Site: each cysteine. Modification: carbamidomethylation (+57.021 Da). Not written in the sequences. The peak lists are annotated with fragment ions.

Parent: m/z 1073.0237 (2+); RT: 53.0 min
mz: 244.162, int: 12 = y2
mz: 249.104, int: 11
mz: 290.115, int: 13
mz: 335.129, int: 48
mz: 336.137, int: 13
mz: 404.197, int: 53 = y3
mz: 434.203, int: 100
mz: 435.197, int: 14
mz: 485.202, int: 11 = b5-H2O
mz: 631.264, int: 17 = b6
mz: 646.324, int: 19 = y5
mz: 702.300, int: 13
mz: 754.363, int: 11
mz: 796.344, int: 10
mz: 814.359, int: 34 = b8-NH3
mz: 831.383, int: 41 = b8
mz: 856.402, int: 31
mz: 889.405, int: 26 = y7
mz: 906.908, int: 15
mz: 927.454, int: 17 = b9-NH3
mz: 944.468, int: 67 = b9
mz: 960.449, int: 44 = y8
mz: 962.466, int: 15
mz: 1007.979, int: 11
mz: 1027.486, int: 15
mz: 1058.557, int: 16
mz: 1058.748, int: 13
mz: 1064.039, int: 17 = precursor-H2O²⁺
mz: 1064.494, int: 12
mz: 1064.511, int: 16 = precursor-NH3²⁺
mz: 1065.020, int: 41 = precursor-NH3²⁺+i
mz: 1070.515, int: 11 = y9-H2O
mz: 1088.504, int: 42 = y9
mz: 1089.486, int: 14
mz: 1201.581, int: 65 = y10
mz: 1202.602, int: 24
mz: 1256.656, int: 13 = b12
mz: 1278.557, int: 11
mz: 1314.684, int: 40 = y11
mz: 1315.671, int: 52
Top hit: ANTESQSLILQANEELCPK (almost certain)
Mods: only the fixed ones
Formula: C89H149N25O34S
Calculated monoisotopic mass: 2144.0419 Da
Bonds covered: 9 of 18
Measured neutral mass: 2144.033 Da
Order not shown by the fragments: A1-Q6, S7-L8, N13-E14, E15-L16, P18-K19

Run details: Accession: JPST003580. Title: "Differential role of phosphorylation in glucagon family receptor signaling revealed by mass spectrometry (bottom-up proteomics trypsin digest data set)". The sample analysed here came from Homo sapiens. Sample conditions: strain: FreeStyle 293-F; material: cells; treatment: biotinylated GCGR agonist; dose: 1 µM; time: 10 min. Digestion: trypsin.